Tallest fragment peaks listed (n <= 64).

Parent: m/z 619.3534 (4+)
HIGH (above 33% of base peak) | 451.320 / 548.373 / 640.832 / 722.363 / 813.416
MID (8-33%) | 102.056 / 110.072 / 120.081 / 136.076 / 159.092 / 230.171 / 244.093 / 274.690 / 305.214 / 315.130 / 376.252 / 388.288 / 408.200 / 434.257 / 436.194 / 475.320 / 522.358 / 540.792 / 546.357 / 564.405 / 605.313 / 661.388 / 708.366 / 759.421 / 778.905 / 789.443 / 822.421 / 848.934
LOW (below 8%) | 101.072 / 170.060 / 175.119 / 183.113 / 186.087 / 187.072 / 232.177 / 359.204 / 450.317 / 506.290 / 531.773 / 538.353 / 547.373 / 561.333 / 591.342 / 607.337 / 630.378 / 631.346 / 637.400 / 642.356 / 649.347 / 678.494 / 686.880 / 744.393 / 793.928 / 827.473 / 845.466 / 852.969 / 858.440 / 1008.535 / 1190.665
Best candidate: (ac)-AANHPK(tmtpro)DEAYLSAVIPK(tmtpro)
Chance of being right: 0.99
Not ruled out: none
Elemental formula: C100[13C]14H182N24[15N]4O32; Monoisotopic mass: 2473.3826 Da; Bonds covered: 9 of 16; Order not shown by the fragments: A1-H4, P5-D7, A13-I15
Peaks accounted for: y1 at 451.320 | y2 at 548.373 | y2(2+) at 274.690 | b4 at 436.194 | b7(2+) at 540.792 | b8(2+) at 605.313 | b9(2+) at 640.832 | b10(2+) at 722.363 | b11(2+) at 778.905 | b12(2+) at 822.421 | b12-H2O(2+) at 813.416 | b13-H2O(2+) at 848.934 | a4 at 408.200 | int AN at 186.087 | int PK(tmtpro)DEA at 845.466 | int PK(tmtpro)DEAY at 1008.535 | Imm-E at 102.056 | Imm-H at 110.072 | Imm-Y at 136.076 | intact tag at 305.214

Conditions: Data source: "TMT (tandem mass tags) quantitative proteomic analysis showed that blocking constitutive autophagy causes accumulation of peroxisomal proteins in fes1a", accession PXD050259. Species: Arabidopsis thaliana. Recorded for this sample: material: seedlings; medium: MS solid medium. Peptides were produced with trypsin as the protease. MS/MS on Q Exactive HF, fragmentation by HCD.